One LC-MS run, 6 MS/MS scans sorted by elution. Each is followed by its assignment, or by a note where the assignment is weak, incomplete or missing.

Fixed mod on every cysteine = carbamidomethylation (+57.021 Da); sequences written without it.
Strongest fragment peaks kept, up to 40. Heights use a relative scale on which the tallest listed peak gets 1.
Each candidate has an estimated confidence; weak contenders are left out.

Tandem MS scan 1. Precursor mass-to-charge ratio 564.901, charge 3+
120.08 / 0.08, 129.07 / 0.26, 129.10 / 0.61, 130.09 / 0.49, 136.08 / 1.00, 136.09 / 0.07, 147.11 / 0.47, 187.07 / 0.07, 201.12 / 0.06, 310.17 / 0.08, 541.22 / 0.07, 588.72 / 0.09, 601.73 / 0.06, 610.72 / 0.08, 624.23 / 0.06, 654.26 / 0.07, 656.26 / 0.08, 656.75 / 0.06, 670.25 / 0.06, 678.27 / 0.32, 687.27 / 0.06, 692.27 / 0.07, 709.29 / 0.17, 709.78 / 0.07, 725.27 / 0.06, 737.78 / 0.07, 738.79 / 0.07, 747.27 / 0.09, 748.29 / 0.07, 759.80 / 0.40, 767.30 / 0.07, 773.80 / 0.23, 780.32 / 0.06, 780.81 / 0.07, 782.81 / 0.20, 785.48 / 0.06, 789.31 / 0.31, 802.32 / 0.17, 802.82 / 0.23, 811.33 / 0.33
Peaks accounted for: y1 +K 147.11; y2 +Y 310.17; y12(2+) 782.81; y13(2+) +G 811.33; y13(3+) 541.22; b2 +AG 129.07; b6 624.23; y1-H2O 129.10; y1-NH3 130.09; y12-H2O(2+) 773.80; y13-H2O(2+) 802.32; y13-NH3(2+) 802.82; internal VT 201.12; immonium Y 136.08
Sequences that fit:
#1 AGEQVTYTCATYYK, carrying a calcium ion in place of two protons (+37.947 Da) at an undetermined site [about even]

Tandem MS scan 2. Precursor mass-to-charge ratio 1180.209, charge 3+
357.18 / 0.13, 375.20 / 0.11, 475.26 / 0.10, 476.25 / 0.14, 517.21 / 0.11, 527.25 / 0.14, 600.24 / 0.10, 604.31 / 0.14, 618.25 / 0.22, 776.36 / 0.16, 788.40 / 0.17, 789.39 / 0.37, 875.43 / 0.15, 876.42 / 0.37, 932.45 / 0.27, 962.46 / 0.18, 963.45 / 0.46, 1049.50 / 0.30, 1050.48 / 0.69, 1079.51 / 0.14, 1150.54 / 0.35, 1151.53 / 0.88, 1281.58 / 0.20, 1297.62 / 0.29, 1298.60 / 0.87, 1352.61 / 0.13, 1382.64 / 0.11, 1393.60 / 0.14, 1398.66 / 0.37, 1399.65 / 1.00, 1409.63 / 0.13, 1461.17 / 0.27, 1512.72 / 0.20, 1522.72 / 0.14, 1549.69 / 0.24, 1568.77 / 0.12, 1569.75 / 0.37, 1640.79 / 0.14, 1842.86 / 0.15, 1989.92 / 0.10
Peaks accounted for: y3 +AQ[+0.9840]R 375.20; y4 +T 476.25; y5 +Q 604.31; y7 +GQ 789.39; y8 +S 876.42; y9 +S 963.45; y10 +S 1050.48; y11 +T 1151.53; y12 +F 1298.60; y13 +T 1399.65; y14 +L 1512.72; y15 +G 1569.75; y16 +A 1640.79; y18 +SD 1842.86; y19 +F 1989.92; y29(2+) 1461.17; b4 357.18; b5 +C 517.21; b6 +T 618.25; b14 1393.60; b16 +GV 1549.69; y12-NH3 1281.58; y13-NH3 1382.64; b6-H2O 600.24
Sequences that fit:
#1 ADIGCTPGSGKDYAGVFSDAGLTFTSSSGQQTAQ[+0.9840]R [highly likely]
#2 ADIGCTPGSGKDYAGVFSDAGLTFTSSSGQQ[+0.9840]TAQR [less likely]
Positional isomers that this scan does not fully resolve.
Formula: C148H228N42O57S | Intensity explained: 70% | Bond coverage: 19 of 34 | Order taken from the database: A1-G4, P7-A14, G15-V16, S18-D19, G29-Q30, A33-R35

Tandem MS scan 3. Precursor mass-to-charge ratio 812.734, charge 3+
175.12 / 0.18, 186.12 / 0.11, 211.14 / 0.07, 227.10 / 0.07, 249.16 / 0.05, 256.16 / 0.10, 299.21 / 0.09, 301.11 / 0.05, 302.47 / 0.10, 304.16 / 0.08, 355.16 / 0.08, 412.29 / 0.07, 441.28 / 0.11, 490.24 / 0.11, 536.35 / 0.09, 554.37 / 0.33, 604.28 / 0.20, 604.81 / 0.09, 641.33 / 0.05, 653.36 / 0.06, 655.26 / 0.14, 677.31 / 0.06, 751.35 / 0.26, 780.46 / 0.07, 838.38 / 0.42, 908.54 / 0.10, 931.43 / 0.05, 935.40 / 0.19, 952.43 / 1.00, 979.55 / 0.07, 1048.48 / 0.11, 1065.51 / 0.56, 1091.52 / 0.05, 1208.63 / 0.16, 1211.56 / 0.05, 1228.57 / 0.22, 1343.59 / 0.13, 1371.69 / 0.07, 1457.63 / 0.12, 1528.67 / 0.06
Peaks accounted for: y1 +R 175.12; y2 +E 304.16; y3 +W 490.24; y4 +N 604.28; y5 +F 751.35; y6 +S 838.38; y7 +N 952.43; y8 +L 1065.51; y9 +Y 1228.57; y10 +D 1343.59; y11 +N 1457.63; y12 +A 1528.67; b3 +AAL 256.16; b5 +GK 441.28; b6 +L 554.37; b8 +PQ[+0.9840] 780.46; b10 +QA 979.55; b12 +ND 1208.63; b12(2+) 604.81; b13 +Y 1371.69; y7-NH3 935.40; y8-NH3 1048.48; y9-NH3 1211.56; b6-H2O 536.35; internal GK 186.12; internal LP 211.14; internal PQ[+0.9840] 227.10; internal LGK 299.21; internal AND 301.11; internal PQ[+0.9840]Q 355.16; internal LGKL 412.29; internal PQ[+0.9840]QAND 655.26
Sequences that fit:
#1 AALGKLPQ[+0.9840]QANDYLNSFNWER [highly likely]
#2 AALGKLPQQ[+0.9840]ANDYLNSFNWER [less likely]
Positional isomers that this scan does not fully resolve.
Formula: C109H162N30O34 | Intensity explained: 91% | Bond coverage: 16 of 20 | Order taken from the database: A1-L3, G4-K5, P7-Q8

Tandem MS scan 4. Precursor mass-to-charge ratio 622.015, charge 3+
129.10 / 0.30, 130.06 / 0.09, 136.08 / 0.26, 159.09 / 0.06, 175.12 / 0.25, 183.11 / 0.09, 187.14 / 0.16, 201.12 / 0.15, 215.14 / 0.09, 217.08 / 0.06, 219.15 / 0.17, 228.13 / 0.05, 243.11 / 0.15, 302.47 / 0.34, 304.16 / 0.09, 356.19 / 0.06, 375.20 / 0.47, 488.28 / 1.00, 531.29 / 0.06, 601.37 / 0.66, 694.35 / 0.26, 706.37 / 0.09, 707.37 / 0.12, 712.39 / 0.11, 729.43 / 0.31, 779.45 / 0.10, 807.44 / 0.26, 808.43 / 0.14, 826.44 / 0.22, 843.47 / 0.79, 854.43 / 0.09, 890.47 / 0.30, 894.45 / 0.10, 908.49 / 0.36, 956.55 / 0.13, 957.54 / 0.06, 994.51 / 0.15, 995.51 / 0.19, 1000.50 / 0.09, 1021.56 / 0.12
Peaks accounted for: y1 +R 175.12; y2 +E 304.16; y3 +A 375.20; y4 +L 488.28; y5 +L 601.37; y6 +Q 729.43; y7 +N 843.47; y8 +I 956.55; b4 531.29; b5 +Y 694.35; b6 +L 807.44; b7 +T 908.49; b8 +I 1021.56; y6-NH3 712.39; y7-NH3 826.44; b7-H2O 890.47; internal LT-CO 187.14; internal LT 215.14; internal IN 228.13; internal NQ 243.11; internal INQ 356.19; immonium Y 136.08; immonium W 159.09
Sequences that fit:
#1 KLW[+31.9898]AYLTINQLLAER [highly likely]
Formula: C86H138N22O24 | Intensity explained: 73% | Bond coverage: 11 of 14 | Order taken from the database: K1-A4

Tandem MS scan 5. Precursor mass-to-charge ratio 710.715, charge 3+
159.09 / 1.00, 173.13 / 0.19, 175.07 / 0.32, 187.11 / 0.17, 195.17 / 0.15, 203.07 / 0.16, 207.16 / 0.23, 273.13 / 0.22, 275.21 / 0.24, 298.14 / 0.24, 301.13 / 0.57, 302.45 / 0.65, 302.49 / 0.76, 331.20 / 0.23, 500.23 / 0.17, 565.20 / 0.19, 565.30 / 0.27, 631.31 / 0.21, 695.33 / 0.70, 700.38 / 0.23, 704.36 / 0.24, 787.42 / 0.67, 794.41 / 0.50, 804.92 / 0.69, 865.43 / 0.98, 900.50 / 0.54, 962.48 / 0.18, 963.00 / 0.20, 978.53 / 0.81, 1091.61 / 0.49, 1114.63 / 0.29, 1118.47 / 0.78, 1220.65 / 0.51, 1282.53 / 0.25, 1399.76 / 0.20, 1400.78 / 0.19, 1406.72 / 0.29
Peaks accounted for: no assignments
Sequences that fit: unknown

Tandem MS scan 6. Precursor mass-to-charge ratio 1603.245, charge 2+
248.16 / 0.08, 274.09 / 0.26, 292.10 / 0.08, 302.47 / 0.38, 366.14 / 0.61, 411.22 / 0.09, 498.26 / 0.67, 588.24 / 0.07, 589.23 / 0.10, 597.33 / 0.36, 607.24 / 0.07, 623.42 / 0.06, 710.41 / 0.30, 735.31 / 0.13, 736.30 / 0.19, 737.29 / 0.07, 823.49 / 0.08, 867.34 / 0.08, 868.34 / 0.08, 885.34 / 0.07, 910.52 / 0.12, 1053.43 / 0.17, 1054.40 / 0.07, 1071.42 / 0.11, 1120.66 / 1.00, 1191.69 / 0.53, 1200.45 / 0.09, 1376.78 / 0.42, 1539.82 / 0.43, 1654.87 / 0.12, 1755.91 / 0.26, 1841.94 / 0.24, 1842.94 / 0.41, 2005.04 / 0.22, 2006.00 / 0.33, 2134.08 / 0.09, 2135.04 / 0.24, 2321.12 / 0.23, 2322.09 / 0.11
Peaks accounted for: y2 +TK 248.16; y3 +Y 411.22; y4 +S 498.26; y5 +V 597.33; y6 +L 710.41; y7 +L 823.49; y8 +S 910.52; y10 +PL 1120.66; y11 +A 1191.69; y13 +GQ 1376.78; y14 +Y 1539.82; y15 +N[+0.9840] 1654.87; y16 +T 1755.91; y17 +S 1842.94; y18 +Y 2006.00; y19 +E 2135.04; y20 +W 2321.12; b5 607.24; b7 +FM 885.34; b8 +W 1071.42; b9 +E 1200.45; b5-H2O 589.23; b6-H2O 736.30; b6-NH3 737.29; b7-H2O 867.34; b8-H2O 1053.43; b8-NH3 1054.40; internal PLSLLV 623.42
Sequences that fit:
#1 EYANQ[+0.9840]FMWEYSTN[+0.9840]YGQAPLSLLVSYTK [about even]
#2 EYAN[+0.9840]QFMWEYSTN[+0.9840]YGQAPLSLLVSYTK [less likely]
Positional isomers that this scan does not fully resolve.

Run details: The sample was taken from Homo sapiens. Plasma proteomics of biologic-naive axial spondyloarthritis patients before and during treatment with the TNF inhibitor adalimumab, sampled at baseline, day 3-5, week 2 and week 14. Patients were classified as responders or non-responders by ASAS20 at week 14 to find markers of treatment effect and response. The sample: material: depleted plasma; treatment: adalimumab; clinical group: axial spondyloarthritis, responder. The enzyme used for digestion was trypsin. Instrument | Q Exactive HF.